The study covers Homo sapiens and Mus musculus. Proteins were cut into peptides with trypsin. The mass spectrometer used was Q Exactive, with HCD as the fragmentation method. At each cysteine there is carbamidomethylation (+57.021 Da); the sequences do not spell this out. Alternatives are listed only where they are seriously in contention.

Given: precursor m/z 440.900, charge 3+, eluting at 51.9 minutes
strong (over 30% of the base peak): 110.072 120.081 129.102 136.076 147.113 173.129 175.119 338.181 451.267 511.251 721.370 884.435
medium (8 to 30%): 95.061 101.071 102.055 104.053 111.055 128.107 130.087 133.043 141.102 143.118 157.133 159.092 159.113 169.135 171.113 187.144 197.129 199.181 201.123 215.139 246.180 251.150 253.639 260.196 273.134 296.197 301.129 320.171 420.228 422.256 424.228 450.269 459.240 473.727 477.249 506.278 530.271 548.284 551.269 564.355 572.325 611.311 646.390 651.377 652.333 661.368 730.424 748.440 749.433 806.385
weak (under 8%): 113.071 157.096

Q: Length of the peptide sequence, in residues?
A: It contains 11 residues.

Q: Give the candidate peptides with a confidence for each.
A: VSLHYGIMCLK
Posterior probability: 0.99
Close rivals: n/a

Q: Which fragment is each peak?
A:
mz,ion
104.053,imm(M)
110.072,imm(H)
129.102,y1-H2O
130.087,y1-NH3
133.043,imm(C(cam))
136.076,imm(Y)
147.113,y1
159.113,a2
260.196,y2
320.171,int. SLH-H2O
338.181,int. SLH
420.228,y3
511.251,y8^2
551.269,y4
611.311,y10^2
721.370,y6
884.435,y7

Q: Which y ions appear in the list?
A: y1, y2, y3, y4, y6, y7, y8 and y10.

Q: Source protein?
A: Liprin-alpha-3 (PPFIA3, O75145, Homo sapiens), residues 1005 to 1015; the same sequence is also encoded elsewhere (other genes: 1).

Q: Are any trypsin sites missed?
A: No missed sites.